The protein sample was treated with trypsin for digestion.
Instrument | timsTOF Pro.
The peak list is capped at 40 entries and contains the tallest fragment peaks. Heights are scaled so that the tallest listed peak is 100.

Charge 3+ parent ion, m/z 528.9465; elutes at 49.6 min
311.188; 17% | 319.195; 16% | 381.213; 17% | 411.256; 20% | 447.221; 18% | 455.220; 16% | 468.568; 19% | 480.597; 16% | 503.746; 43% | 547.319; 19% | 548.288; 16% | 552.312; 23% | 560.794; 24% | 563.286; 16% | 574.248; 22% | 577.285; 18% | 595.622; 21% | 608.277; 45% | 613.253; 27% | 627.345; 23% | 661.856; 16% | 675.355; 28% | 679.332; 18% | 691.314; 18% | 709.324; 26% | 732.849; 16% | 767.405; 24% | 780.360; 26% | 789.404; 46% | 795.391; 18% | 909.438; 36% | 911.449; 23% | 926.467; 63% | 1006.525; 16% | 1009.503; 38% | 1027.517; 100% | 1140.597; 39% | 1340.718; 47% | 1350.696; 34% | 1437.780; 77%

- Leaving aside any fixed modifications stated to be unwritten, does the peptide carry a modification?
  None.

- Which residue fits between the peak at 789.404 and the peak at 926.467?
  The match is histidine (H): gap 137.063, residue mass 137.059.

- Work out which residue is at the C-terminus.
  K, lysine.

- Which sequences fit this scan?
  FPSLLTHNENLATK (prob. 99%)

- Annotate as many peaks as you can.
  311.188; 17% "?" | 319.195; 16% "y3" | 381.213; 17% "?" | 411.256; 20% "?" | 447.221; 18% "b8-NH3 2+" | 455.220; 16% "y8-NH3 2+" | 468.568; 19% "?" | 480.597; 16% "?" | 503.746; 43% "?" | 547.319; 19% "?" | 548.288; 16% "?" | 552.312; 23% "?" | 560.794; 24% "?" | 563.286; 16% "?" | 574.248; 22% "?" | 577.285; 18% "b10 2+" | 595.622; 21% "?" | 608.277; 45% "?" | 613.253; 27% "?" | 627.345; 23% "y11 2+" | 661.856; 16% "y12-H2O 2+" | 675.355; 28% "?" | 679.332; 18% "?" | 691.314; 18% "?" | 709.324; 26% "?" | 732.849; 16% "?" | 767.405; 24% "?" | 780.360; 26% "?" | 789.404; 46% "y7" | 795.391; 18% "?" | 909.438; 36% "y8-NH3" | 911.449; 23% "?" | 926.467; 63% "y8" | 1006.525; 16% "?" | 1009.503; 38% "y9-H2O" | 1027.517; 100% "y9" | 1140.597; 39% "y10" | 1340.718; 47% "y12" | 1350.696; 34% "?" | 1437.780; 77% "y13"

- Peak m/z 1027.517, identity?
  At m/z 1027.517 the ion is y9, which denotes the last 9 residues (THNENLATK), charge 1+.

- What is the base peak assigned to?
  The peak at m/z 1027.517 comes from y9, that is, the last 9 residues (THNENLATK), charge 1+.

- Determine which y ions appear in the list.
  y3, y7, y8, y9, y10, y11, y12 and y13.

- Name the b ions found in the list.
  b10.